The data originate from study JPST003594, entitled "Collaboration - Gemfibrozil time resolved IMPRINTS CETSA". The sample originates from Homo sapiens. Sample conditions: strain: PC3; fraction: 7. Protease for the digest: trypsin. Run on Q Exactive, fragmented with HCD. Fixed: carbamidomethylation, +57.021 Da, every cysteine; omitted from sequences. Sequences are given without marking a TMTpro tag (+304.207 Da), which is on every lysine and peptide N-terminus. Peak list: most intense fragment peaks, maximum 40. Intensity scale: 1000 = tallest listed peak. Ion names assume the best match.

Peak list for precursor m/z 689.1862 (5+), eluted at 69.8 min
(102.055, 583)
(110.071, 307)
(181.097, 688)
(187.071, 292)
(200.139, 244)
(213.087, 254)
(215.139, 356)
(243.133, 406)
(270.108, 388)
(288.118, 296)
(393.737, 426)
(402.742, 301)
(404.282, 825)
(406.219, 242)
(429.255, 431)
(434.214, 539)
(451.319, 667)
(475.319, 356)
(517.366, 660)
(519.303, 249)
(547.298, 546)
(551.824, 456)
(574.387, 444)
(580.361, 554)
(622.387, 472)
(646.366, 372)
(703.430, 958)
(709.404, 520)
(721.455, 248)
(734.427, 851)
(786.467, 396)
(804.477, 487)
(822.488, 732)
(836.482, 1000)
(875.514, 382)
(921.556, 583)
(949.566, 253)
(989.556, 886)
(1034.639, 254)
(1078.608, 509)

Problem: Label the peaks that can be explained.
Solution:
- Imm-E, 102.06
- Imm-H, 110.07
- internal GE, 187.07
- internal TL, 215.14
- internal LE, 243.13
- internal GET-H2O, 270.11
- internal GET, 288.12
- y4-H2O(2+), 402.74
- b1, 404.28
- internal PAGAH, 434.21
- y1, 451.32
- b2, 517.37
- internal PAGAHL, 547.30
- b3, 574.39
- y2, 580.36
- b4, 703.43
- y3, 709.40
- y11(2+), 734.43
- b5-H2O, 786.47
- b5, 804.48
- y4, 822.49
- b6, 875.51
- y5, 921.56
- b7, 989.56
- y6, 1034.64

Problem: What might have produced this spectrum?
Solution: VLGETANILETGETLEPAGAHLVLEEK (confidence 99%)